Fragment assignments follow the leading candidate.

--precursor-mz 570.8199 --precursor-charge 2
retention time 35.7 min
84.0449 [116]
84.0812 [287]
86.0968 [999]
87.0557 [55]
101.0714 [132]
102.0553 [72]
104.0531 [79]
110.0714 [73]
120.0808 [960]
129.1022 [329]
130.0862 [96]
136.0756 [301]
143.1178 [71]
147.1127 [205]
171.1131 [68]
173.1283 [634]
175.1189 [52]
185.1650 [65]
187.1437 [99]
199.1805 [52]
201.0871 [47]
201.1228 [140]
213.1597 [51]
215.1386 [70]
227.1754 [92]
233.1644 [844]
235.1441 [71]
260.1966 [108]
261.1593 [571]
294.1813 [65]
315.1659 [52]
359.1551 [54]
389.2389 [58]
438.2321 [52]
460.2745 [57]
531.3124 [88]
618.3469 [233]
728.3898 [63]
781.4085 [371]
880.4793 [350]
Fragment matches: 147.1127 y1, 260.1966 y2, 389.2389 y3, 460.2745 y4, 531.3124 y5, 618.3469 y6, 781.4085 y7, 880.4793 y8, 261.1593 b2, 129.1022 y1-H2O, 130.0862 y1-NH3, 233.1644 a2, 185.1650 internal LV-CO, 201.0871 internal AE, 213.1597 internal LV, 359.1551 internal SAAE, 84.0449 immonium E-H2O, 84.0812 immonium K-NH3, 86.0968 immonium L/I, 102.0553 immonium E, 120.0808 immonium F, 136.0756 immonium Y
Matches:
1. FLVYSAAELK (99%)
Formula: C55H85N11O15
Precursor error: +2.3 ppm
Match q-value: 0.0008
Protein: Rubredoxin (HMP0721_1891, E6MIQ6)
Protein positions: 297-306
Organism: Pseudoramibacter alactolyticus
Observed mass: 1139.625 Da
Residues the ladder does not order: F1-L2

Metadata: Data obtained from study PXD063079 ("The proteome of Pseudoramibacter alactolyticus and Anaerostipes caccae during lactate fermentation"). Species in the dataset: Anaerostipes caccae and Pseudoramibacter alactolyticus. The peptides come from proteins digested with trypsin. Instrument: Q Exactive (fragmentation by HCD).